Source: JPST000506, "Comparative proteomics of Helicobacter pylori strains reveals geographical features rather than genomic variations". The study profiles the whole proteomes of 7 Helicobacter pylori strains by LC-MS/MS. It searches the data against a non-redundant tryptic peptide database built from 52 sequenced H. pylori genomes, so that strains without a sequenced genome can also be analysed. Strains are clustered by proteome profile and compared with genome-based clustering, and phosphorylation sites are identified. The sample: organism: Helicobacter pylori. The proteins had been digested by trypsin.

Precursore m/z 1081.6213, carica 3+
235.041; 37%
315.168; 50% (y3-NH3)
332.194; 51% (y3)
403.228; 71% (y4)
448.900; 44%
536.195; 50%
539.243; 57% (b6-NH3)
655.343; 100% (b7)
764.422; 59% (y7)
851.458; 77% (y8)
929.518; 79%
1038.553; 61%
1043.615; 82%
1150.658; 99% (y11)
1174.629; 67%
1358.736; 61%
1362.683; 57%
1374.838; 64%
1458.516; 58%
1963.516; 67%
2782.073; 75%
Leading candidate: GDGLNVVPFIDIMLVLLAIVLSVSTFIAQGK (0.60)
Observed mass: 3241.842 Da